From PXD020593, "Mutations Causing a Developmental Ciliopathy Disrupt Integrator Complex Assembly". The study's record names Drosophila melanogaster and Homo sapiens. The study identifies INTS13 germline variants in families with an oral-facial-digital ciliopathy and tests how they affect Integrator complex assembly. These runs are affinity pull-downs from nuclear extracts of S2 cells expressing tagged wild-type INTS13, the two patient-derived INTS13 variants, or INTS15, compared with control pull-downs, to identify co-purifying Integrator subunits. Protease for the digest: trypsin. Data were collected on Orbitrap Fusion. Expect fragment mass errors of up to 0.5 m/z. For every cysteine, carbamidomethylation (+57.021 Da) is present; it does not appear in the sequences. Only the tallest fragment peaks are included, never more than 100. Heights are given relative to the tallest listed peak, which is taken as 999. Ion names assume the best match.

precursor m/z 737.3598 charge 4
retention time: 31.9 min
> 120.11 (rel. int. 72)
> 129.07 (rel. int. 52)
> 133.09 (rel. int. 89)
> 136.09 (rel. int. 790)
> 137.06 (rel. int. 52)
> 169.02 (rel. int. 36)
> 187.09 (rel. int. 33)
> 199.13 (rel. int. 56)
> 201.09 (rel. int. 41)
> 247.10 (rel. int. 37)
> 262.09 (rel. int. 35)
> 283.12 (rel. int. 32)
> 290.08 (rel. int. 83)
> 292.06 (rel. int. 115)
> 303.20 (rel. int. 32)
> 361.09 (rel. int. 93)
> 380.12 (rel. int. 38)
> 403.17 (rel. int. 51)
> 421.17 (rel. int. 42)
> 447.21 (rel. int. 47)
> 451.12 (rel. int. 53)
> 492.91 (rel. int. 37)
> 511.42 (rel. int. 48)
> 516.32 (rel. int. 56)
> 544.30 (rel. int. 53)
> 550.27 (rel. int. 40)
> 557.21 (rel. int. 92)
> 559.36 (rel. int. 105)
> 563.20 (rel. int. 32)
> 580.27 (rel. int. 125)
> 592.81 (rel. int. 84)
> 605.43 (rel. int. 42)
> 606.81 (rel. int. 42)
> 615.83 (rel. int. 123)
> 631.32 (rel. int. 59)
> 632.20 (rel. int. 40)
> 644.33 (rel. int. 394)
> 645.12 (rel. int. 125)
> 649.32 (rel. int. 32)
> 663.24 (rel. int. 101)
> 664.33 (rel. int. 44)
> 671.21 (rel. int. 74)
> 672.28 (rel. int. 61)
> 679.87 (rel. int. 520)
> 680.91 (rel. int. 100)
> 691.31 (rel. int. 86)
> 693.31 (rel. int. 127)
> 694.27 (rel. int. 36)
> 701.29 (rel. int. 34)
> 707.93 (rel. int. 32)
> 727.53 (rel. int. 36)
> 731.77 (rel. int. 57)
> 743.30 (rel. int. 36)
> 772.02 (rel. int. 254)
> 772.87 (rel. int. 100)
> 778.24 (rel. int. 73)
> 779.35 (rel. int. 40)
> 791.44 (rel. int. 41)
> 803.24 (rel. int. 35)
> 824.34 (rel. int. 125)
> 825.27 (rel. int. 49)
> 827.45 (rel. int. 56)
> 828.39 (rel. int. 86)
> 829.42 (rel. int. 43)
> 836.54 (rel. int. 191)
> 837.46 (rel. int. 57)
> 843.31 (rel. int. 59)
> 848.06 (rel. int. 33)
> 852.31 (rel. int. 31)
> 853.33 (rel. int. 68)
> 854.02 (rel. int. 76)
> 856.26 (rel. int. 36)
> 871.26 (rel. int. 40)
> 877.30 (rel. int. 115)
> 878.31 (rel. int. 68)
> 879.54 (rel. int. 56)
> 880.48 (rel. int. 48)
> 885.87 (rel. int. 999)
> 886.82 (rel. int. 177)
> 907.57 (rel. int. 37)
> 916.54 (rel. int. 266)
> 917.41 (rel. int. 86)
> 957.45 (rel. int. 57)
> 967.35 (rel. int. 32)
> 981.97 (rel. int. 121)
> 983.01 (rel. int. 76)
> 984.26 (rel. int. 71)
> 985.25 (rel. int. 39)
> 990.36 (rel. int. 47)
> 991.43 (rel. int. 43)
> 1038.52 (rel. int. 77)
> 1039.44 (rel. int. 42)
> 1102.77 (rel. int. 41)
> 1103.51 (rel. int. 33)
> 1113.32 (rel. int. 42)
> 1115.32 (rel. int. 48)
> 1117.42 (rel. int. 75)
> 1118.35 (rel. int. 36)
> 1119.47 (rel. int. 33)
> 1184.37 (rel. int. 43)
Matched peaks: 303.20 (y2 +RK) | 544.30 (y4 +QL) | 691.31 (y5 +F) | 828.39 (y6 +H) | 957.45 (y7 +E) | 1117.42 (y8 +C) | 559.36 (y8 2+) | 615.83 (y9 2+ +L) | 644.33 (y10 2+ +G) | 679.87 (y11 2+ +A) | 772.02 (y13 2+ +AL) | 836.54 (y14 2+ +E) | 916.54 (y15 2+ +C) | 981.97 (y16 2+ +M) | 1038.52 (y17 2+ +L) | 885.87 (y23 3+) | 292.06 (b3 +GAY) | 557.21 (b6 +PPA) | 671.21 (b7 +N) | 871.26 (b9 +AE) | 361.09 (a4) | 120.11 (imm(F)) | 136.09 (imm(Y)) | 829.42 (y6 M+1) | 1118.35 (y8 M+1)
Best hit: GAYPPANAELMCEALAGLCEHFQLRK (confidence 0.99)
Modified residues: only the fixed ones
Monoisotopic mass: 2945.3986 Da
Precursor mass error: +3.9 ppm
Matched intensity: 53%
From protein: Integrator complex subunit 7 (defl, Q9VT41)
Location: 440-465
Measured neutral mass: 2945.410 Da
Order taken from the database: G1-Y3, P4-A6, A8-E9, A14-L15, Q23-L24, R25-K26